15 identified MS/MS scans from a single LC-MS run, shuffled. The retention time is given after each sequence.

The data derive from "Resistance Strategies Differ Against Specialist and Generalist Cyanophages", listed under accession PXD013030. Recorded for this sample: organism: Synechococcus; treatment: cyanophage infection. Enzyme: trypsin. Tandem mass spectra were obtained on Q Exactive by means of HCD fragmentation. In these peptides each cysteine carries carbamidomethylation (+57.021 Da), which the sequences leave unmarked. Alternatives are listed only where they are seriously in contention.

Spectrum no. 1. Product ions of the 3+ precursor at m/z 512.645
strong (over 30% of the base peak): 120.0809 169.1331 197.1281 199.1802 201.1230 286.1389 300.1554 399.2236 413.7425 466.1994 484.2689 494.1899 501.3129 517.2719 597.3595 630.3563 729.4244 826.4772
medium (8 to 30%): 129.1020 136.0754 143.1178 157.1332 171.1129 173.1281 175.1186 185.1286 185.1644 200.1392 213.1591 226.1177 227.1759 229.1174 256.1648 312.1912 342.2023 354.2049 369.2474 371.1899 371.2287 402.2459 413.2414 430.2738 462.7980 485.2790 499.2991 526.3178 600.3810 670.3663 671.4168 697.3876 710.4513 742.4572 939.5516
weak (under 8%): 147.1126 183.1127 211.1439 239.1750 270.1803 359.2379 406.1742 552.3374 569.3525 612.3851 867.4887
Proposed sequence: ILDLAALPVLDVQR
P(correct): 99%
Peaks accounted for: y1 = 175.1186, a2 = 199.1802, b2 = 227.1759, internal-LAA = 256.1648, internal-DLA = 300.1554, b3 = 342.2023, internal-LAAL = 369.2474, internal-DLAA = 371.1899, y3 = 402.2459, internal-LDLA = 413.2414, y7++ = 413.7425, y4 = 517.2719, b5 = 526.3178, b6 = 597.3595, y5 = 630.3563, y6 = 729.4244, y7 = 826.4772
Elution time: 219.1 minutes

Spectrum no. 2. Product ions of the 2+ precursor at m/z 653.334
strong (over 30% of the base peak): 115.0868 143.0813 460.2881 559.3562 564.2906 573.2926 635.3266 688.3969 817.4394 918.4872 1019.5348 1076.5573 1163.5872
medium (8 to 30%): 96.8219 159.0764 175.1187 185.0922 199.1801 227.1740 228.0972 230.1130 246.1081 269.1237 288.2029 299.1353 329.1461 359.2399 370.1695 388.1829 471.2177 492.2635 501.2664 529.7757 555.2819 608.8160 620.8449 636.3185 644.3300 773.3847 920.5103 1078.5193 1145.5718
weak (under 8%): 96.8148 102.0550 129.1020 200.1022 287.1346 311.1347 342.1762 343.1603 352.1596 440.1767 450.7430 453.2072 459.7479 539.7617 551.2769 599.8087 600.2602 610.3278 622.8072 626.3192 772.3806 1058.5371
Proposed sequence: AASGTTEEVTALR
P(correct): 99%
Peaks accounted for: E immonium = 102.0550, a2 = 115.0868, b2 = 143.0813, internal-AS = 159.0764, y1 = 175.1187, internal-SGT-H2O = 228.0972, b3 = 230.1130, internal-SGT = 246.1081, b4-H2O = 269.1237, b4 = 287.1346, y2 = 288.2029, y3 = 359.2399, b5-H2O = 370.1695, b5 = 388.1829, y8-H2O++ = 450.7430, y8++ = 459.7479, y4 = 460.2881, b6-H2O = 471.2177, y9-H2O++ = 501.2664, y10-H2O++ = 529.7757, y5 = 559.3562, y11-H2O++ = 573.2926, b7-H2O = 600.2602, y12-H2O++ = 608.8160, precursor-H2O++ = 644.3300, y6 = 688.3969, y7 = 817.4394, y8 = 918.4872, y9 = 1019.5348, y10-H2O = 1058.5371, y10 = 1076.5573, y11-H2O = 1145.5718, y11 = 1163.5872
Elution time: 81.3 minutes

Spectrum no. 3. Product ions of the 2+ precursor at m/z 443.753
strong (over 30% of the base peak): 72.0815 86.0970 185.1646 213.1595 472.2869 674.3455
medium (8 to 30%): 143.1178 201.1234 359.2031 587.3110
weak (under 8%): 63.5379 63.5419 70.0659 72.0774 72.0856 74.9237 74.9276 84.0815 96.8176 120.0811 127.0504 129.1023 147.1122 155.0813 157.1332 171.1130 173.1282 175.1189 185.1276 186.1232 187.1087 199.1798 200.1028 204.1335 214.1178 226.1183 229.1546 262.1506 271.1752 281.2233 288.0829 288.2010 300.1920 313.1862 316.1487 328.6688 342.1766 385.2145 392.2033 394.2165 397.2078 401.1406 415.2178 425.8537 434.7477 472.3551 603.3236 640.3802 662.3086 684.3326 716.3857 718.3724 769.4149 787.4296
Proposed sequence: VLSDLPSR
P(correct): 99%
Peaks accounted for: P immonium = 70.0659, V immonium = 72.0815, L/I immonium = 86.0970, internal-LS-CO = 173.1282, y1 = 175.1189, a2 = 185.1646, internal-LS = 201.1234, b2 = 213.1595, y2 = 262.1506, b3 = 300.1920, internal-LSD = 316.1487, y6-H2O++ = 328.6688, y3-NH3 = 342.1766, y3 = 359.2031, y7-H2O++ = 385.2145, y7++ = 394.2165, b4-H2O = 397.2078, b4 = 415.2178, precursor-H2O++ = 434.7477, y4 = 472.2869, y5 = 587.3110, y6 = 674.3455, y7-H2O = 769.4149, y7 = 787.4296
Elution time: 73.7 minutes

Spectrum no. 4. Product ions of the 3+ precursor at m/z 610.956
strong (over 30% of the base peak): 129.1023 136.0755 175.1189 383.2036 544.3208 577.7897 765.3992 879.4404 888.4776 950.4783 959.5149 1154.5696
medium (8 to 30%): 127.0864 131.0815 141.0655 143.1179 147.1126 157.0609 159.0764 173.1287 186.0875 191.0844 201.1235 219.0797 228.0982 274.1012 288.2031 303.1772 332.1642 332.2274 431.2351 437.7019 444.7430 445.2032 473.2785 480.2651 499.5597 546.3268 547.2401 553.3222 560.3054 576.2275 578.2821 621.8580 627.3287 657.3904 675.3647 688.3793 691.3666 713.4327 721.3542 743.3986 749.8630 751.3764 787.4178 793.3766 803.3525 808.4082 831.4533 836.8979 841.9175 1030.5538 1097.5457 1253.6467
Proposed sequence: ASSSGGMVGFANPDQHLR
P(correct): 99%
Peaks accounted for: a2 = 131.0815, b2-H2O = 141.0655, b2 = 159.0764, y1 = 175.1189, internal-AN = 186.0875, b3-H2O = 228.0982, y2 = 288.2031, y6++ = 383.2036, y4 = 553.3222, y10++ = 577.7897, y11++ = 627.3287, y13++ = 721.3542, y14++ = 749.8630, y6 = 765.3992, y15++ = 793.3766, y16++ = 836.8979, y7 = 879.4404, y8 = 950.4783, y9 = 1097.5457, y10 = 1154.5696, y11 = 1253.6467
Another precursor seems to contribute: M[Oxidation]AIDEINAAGGVEVDGKK (3+, m/z 611.64): y1 = 147.1126, b2 = 219.0797, b3 = 332.1642, y3 = 332.2274, y5 = 546.3268, y6 = 675.3647, y8 = 831.4533, y9 = 888.4776, y10 = 959.5149, y11 = 1030.5538
Elution time: 110.2 minutes

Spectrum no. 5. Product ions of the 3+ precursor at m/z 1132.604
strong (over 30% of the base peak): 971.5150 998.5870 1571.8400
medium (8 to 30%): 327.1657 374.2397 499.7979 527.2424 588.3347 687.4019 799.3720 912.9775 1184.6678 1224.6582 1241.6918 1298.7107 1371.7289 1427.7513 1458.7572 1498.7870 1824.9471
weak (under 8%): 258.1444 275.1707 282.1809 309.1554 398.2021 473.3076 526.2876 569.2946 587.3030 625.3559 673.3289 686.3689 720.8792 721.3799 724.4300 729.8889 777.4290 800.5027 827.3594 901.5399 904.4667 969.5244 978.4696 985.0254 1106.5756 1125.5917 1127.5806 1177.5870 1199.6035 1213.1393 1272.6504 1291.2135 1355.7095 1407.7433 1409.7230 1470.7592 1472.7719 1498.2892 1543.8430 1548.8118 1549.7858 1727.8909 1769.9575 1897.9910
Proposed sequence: VTVTGEVERPGVFSLPTQAEGGWPTLVDVVQK
P(correct): 99%
Peaks accounted for: y2-NH3 = 258.1444, y2 = 275.1707, b3-H2O = 282.1809, internal-PTQ-H2O = 309.1554, internal-PTQ = 327.1657, y3 = 374.2397, internal-PTQA = 398.2021, y4 = 473.3076, y9++ = 499.7979, internal-PTLVD = 526.2876, internal-PTQAE = 527.2424, b6-H2O = 569.2946, b6 = 587.3030, y5 = 588.3347, internal-PTLVDV = 625.3559, b7 = 686.3689, y6 = 687.4019, b14-H2O++ = 720.8792, b14-H2O++ M+1 = 721.3799, b14++ = 729.8889, y8 = 901.5399, y17-NH3++ = 904.4667, y17++ = 912.9775, y18++ = 969.5244, b9 = 971.5150, b19++ = 985.0254, y9 = 998.5870, b22++ = 1106.5756, b11 = 1125.5917, y21-NH3++ = 1127.5806, y10 = 1184.6678, b23++ = 1199.6035, y23++ = 1213.1393, b12 = 1224.6582, y11 = 1241.6918, y12 = 1298.7107, y25++ = 1355.7095, b13 = 1371.7289, y13 = 1427.7513, b14 = 1458.7572, y28++ = 1498.2892, y14 = 1498.7870, a15 = 1543.8430, y29++ = 1548.8118, b15 = 1571.8400, y16 = 1727.8909, b17 = 1769.9575, y17 = 1824.9471, b18 = 1897.9910
Elution time: 221.1 minutes

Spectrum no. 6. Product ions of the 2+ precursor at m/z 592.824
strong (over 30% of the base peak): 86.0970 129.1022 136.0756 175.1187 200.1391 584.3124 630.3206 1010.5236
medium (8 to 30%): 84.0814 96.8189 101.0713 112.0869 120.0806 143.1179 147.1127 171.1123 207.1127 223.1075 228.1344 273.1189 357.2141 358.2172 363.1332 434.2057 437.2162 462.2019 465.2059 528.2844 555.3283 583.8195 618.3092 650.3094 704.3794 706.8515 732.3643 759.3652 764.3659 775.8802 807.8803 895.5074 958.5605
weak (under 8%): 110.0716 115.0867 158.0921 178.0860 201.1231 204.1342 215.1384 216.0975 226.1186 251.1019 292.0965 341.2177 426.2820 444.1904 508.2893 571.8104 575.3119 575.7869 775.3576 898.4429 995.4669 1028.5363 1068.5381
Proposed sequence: VGLREPSGVDR
P(correct): 99%
Peaks accounted for: L/I immonium = 86.0970, R-NH3 immonium = 112.0869, a2 = 129.1022, internal-GL-CO = 143.1179, y1-NH3 = 158.0921, internal-GL = 171.1123, y1 = 175.1187, y2-NH3 = 273.1189, b4 = 426.2820, b5 = 555.3283, precursor-H2O++ = 583.8195, precursor-NH3++ = 584.3124, y6 = 630.3206, y7 = 759.3652, b9 = 895.5074, y8-NH3 = 898.4429, b10 = 1010.5236, y9 = 1028.5363, y10-NH3 = 1068.5381
Elution time: 62.2 minutes

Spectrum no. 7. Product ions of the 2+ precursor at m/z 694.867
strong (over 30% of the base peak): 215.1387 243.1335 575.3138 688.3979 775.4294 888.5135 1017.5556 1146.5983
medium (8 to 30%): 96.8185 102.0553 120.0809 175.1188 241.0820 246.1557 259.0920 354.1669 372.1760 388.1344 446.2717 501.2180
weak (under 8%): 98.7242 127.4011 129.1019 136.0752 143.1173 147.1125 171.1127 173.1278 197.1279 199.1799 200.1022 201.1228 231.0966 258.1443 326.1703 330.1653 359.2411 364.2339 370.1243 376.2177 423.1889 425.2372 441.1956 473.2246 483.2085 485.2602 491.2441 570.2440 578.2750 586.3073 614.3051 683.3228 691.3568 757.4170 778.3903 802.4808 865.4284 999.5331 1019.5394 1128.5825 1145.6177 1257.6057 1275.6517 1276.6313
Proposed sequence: LEEELSLESIAR
P(correct): 99%
Peaks accounted for: E immonium = 102.0553, internal-LS-CO = 173.1278, y1 = 175.1188, internal-LS = 201.1228, a2 = 215.1387, internal-EE-CO = 231.0966, internal-EE-H2O = 241.0820, b2 = 243.1335, y2 = 246.1557, internal-EE = 259.0920, internal-ELS = 330.1653, b3-H2O = 354.1669, y3 = 359.2411, internal-EEE-H2O = 370.1243, b3 = 372.1760, internal-EEE = 388.1344, y4 = 446.2717, a4 = 473.2246, b4-H2O = 483.2085, b4 = 501.2180, y5 = 575.3138, a5 = 586.3073, b5 = 614.3051, b6-H2O = 683.3228, y6 = 688.3979, y7-H2O = 757.4170, y7 = 775.4294, y8 = 888.5135, y9 = 1017.5556, y10-H2O = 1128.5825, y10 = 1146.5983, y11 = 1275.6517
Another precursor seems to contribute: LLHPELVIDDASSLSDTQK (3+, m/z 694.36): y1 = 147.1125, b3 = 364.2339, y3 = 376.2177, y4 = 491.2441, y5 = 578.2750, y6 = 691.3568, y7 = 778.3903, b7 = 802.4808, y8 = 865.4284, b10 = 1145.6177
Elution time: 153.3 minutes

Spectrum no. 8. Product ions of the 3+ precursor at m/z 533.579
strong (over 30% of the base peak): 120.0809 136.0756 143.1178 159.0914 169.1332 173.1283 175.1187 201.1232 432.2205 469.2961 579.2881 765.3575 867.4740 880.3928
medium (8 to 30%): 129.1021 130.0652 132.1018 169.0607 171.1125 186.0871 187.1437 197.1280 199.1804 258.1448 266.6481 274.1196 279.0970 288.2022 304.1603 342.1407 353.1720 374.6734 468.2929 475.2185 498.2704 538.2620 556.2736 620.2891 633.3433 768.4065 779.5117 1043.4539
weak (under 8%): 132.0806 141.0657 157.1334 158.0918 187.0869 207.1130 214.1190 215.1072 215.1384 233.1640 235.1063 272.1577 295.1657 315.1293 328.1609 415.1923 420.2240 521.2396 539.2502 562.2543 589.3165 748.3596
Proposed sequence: ANSSPVYDWFQER
P(correct): 99%
Peaks accounted for: F immonium = 120.0809, Y immonium = 136.0756, a2 = 158.0918, W immonium = 159.0914, b2-NH3 = 169.0607, internal-PV-CO = 169.1332, y1 = 175.1187, b2 = 186.0871, internal-PV = 197.1280, internal-YD = 279.0970, y2 = 304.1603, b4-H2O = 342.1407, y5-NH3++ = 374.6734, y3-NH3 = 415.1923, y3 = 432.2205, internal-PVYD = 475.2185, b6-H2O = 538.2620, b6-NH3 = 539.2502, b6 = 556.2736, y4-NH3 = 562.2543, y4 = 579.2881, y9++ = 620.2891, y5 = 765.3575, y6 = 880.3928, y7 = 1043.4539
Elution time: 175.4 minutes

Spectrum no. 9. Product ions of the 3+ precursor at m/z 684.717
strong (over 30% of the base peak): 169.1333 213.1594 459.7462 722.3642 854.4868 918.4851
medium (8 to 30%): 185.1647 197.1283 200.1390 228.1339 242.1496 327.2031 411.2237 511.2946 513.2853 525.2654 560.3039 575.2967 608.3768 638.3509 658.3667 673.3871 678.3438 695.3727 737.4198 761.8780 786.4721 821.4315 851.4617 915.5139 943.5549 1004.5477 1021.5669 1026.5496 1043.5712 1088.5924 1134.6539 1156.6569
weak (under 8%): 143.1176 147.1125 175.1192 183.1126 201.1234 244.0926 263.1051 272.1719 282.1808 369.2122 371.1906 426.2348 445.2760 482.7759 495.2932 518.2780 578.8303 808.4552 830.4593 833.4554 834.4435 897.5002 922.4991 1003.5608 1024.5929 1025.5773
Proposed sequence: QVVPALENLGLPVFGVM[Oxidation]PR
P(correct): 99%
Peaks accounted for: internal-VP-CO = 169.1333, y1 = 175.1192, internal-VP = 197.1283, a2 = 200.1390, b2 = 228.1339, internal-EN = 244.0926, y2 = 272.1719, internal-PAL = 282.1808, b3 = 327.2031, y7++ = 411.2237, y8++ = 459.7462, b5 = 495.2932, y4 = 518.2780, internal-PALEN = 525.2654, y5 = 575.2967, b6 = 608.3768, internal-PALENL = 638.3509, y12++ = 658.3667, y6 = 722.3642, b7 = 737.4198, y7 = 821.4315, b8-H2O = 833.4554, b8-NH3 = 834.4435, b8 = 851.4617, y8-CH4SO = 854.4868, y8 = 918.4851, b10-H2O = 1003.5608, b10-NH3 = 1004.5477, b10 = 1021.5669, y10-CH4SO = 1024.5929, y10 = 1088.5924, b11 = 1134.6539
Elution time: 226.0 minutes

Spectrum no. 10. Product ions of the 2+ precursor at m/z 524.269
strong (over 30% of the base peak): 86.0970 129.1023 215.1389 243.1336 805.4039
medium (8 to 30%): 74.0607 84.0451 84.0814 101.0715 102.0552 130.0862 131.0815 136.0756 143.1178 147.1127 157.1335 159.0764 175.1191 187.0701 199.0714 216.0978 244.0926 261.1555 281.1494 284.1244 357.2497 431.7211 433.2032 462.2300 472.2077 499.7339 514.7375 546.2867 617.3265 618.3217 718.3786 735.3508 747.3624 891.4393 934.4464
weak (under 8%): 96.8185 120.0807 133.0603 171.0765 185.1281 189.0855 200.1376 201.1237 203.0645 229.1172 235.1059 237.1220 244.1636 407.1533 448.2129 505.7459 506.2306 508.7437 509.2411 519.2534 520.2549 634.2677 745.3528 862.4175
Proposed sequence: LESTALGDGGK
P(correct): 99%
Peaks accounted for: T immonium = 74.0607, E-H2O immonium = 84.0451, K-NH3 immonium = 84.0814, L/I immonium = 86.0970, E immonium = 102.0552, y1-H2O = 129.1023, y1-NH3 = 130.0862, y1 = 147.1127, a2 = 215.1389, b2 = 243.1336, y3 = 261.1555, y5 = 433.2032, y6 = 546.2867, y7 = 617.3265, y8 = 718.3786, y9 = 805.4039, y10 = 934.4464
Elution time: 55.5 minutes

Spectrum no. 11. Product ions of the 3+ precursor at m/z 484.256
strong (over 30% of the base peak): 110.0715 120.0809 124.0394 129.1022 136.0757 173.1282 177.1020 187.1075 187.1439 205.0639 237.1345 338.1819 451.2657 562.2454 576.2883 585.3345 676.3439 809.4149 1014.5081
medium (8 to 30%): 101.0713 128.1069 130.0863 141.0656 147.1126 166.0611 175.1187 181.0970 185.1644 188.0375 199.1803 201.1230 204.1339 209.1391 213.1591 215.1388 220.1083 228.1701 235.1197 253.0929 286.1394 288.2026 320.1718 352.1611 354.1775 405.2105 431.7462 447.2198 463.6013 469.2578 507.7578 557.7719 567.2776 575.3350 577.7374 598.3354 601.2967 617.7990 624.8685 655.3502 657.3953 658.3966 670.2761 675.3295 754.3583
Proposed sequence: VTVHPELLDNEGK
P(correct): 99%
Peaks accounted for: H immonium = 110.0715, y1-H2O = 129.1022, y1-NH3 = 130.0863, y1 = 147.1126, a2 = 173.1282, y2-NH3 = 187.1075, b2 = 201.1230, y2 = 204.1339, internal-TVH-H2O = 320.1718, internal-TVH = 338.1819, y4 = 447.2198, y9++ = 507.7578, y5 = 562.2454, y10-H2O++ = 567.2776, y10++ = 576.2883, y6 = 675.3295, y12++ = 676.3439, y9 = 1014.5081
Elution time: 94.5 minutes

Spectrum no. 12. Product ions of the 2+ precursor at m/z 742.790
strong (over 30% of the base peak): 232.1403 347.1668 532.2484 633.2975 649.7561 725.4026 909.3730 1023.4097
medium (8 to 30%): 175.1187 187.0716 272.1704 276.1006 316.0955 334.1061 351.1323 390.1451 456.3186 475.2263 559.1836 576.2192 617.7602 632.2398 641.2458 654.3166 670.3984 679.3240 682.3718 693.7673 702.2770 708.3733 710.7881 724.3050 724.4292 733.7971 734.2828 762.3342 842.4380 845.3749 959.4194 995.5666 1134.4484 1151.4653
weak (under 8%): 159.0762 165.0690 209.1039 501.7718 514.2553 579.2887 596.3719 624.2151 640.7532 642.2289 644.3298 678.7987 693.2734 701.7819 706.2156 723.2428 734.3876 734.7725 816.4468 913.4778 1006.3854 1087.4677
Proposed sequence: GEM[Oxidation]QNM[Oxidation]ETGQDGR
P(correct): 99%
Peaks accounted for: a2 = 159.0762, y1 = 175.1187, b2 = 187.0716, y2 = 232.1403, internal-M[Oxidation]Q = 276.1006, b3-H2O = 316.0955, b3 = 334.1061, y3 = 347.1668, internal-M[Oxidation]QN = 390.1451, y4 = 475.2263, y5 = 532.2484, b5-NH3 = 559.1836, y11-CH4SO++ = 617.7602, y6 = 633.2975, y11-H2O++ = 640.7532, y11-NH3++ = 641.2458, y11++ = 649.7561, b6-NH3 = 706.2156, precursor-CH4SO++ = 710.7881, b6 = 723.2428, precursor-NH3++ = 734.2828, y7 = 762.3342, y8-CH4SO = 845.3749, y8 = 909.3730, y9-CH4SO = 959.4194, y9-NH3 = 1006.3854, y9 = 1023.4097, y10-CH4SO = 1087.4677, y10-NH3 = 1134.4484, y10 = 1151.4653
Elution time: 42.5 minutes

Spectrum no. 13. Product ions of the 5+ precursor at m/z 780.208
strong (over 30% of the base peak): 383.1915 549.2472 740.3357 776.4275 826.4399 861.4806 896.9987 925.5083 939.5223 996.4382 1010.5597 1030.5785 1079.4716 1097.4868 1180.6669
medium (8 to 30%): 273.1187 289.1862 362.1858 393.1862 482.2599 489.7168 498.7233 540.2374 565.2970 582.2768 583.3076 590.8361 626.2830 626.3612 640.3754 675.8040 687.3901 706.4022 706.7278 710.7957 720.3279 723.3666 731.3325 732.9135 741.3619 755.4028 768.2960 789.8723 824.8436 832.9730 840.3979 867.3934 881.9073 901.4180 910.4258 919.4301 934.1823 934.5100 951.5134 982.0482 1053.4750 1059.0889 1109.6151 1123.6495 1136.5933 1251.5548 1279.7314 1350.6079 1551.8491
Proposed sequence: TPGHPETFETPGVEVTTGPLGAGISNAVGLAIAESHLAAK
P(correct): 99%
Peaks accounted for: internal-SNA = 273.1187, y3 = 289.1862, internal-PGVE = 383.1915, b4 = 393.1862, internal-PGVEV = 482.2599, b9-H2O++ = 489.7168, b9++ = 498.7233, b10-H2O++ = 540.2374, b10++ = 549.2472, internal-PGVEVT = 583.3076, y12++ = 590.8361, b12++ = 626.2830, y6 = 626.3612, y13++ = 640.3754, y22+++ = 687.3901, y23+++ = 706.4022, b7 = 720.3279, b14-H2O++ = 731.3325, y15++ = 732.9135, b14++ = 740.3357, y7 = 755.4028, y16++ = 776.4275, b15++ = 789.8723, y8 = 826.4399, y17++ = 832.9730, b16++ = 840.3979, y18++ = 861.4806, b8 = 867.3934, b17-H2O++ = 881.9073, y19++ = 896.9987, b18-H2O++ = 910.4258, b18++ = 919.4301, y20++ = 925.5083, y30+++ = 934.1823, y30+++ M+1 = 934.5100, y9 = 939.5223, y21++ = 982.0482, b9 = 996.4382, y10 = 1010.5597, y22++ = 1030.5785, y23++ = 1059.0889, b10-H2O = 1079.4716, b10 = 1097.4868, y24++ = 1109.6151, y11 = 1123.6495, y35+++ = 1136.5933, y12 = 1180.6669, b12 = 1251.5548, y13 = 1279.7314, y16 = 1551.8491
Elution time: 226.6 minutes

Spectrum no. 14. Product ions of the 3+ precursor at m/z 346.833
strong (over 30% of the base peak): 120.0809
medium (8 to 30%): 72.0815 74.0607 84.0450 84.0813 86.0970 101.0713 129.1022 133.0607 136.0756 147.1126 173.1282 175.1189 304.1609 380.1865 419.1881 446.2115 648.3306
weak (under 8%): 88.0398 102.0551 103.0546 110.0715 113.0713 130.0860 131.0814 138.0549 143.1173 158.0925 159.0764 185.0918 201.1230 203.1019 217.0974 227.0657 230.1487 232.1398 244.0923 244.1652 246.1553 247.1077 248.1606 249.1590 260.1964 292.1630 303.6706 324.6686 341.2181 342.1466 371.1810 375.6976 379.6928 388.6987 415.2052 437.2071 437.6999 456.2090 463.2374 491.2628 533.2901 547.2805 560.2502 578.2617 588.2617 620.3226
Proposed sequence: FDQTKDER
P(correct): 99%
Peaks accounted for: T immonium = 74.0607, E-H2O immonium = 84.0450, K-NH3 immonium = 84.0813, D immonium = 88.0398, Q immonium = 101.0713, E immonium = 102.0551, F immonium = 120.0809, y1-NH3 = 158.0925, y1 = 175.1189, internal-TK = 230.1487, internal-DQ = 244.0923, y2 = 304.1609, y5++ = 324.6686, y6-H2O++ = 379.6928, y6-NH3++ = 380.1865, y6++ = 388.6987, y3 = 419.1881, y7-H2O++ = 437.2071, y7-NH3++ = 437.6999, y7++ = 446.2115, y4 = 547.2805, y5 = 648.3306
Elution time: 42.6 minutes

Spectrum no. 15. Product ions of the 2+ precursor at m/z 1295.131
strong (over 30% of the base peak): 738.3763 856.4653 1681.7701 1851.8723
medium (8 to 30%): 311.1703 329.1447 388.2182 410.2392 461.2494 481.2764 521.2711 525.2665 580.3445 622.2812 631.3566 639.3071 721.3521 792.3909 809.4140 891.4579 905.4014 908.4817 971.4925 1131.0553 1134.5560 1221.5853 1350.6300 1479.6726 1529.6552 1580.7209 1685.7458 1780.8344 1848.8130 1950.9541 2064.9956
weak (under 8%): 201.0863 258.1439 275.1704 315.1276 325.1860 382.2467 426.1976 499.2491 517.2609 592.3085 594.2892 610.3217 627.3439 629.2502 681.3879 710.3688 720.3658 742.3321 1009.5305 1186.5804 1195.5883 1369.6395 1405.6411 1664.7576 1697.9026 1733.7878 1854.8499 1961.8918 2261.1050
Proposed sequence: AEQPVNVAVTTEESYDPQGLWQK
P(correct): 99%
Peaks accounted for: b2 = 201.0863, y2-NH3 = 258.1439, y2 = 275.1704, internal-PVN = 311.1703, internal-QPV = 325.1860, b3 = 329.1447, internal-PVNV = 410.2392, b4 = 426.1976, y3 = 461.2494, internal-PVNVA = 481.2764, b5 = 525.2665, internal-PVNVAV = 580.3445, b6-NH3 = 622.2812, y5 = 631.3566, b6 = 639.3071, b7-H2O = 720.3658, b7-NH3 = 721.3521, b7 = 738.3763, b8-NH3 = 792.3909, b8 = 809.4140, y7 = 856.4653, b9-NH3 = 891.4579, b9 = 908.4817, y8 = 971.4925, b10 = 1009.5305, y20++ = 1131.0553, y9 = 1134.5560, y21-NH3++ = 1186.5804, y10 = 1221.5853, y11 = 1350.6300, y12 = 1479.6726, y13 = 1580.7209, y14 = 1681.7701, b16 = 1733.7878, y15 = 1780.8344, y16 = 1851.8723, y17 = 1950.9541, y18 = 2064.9956, y20 = 2261.1050
Elution time: 175.8 minutes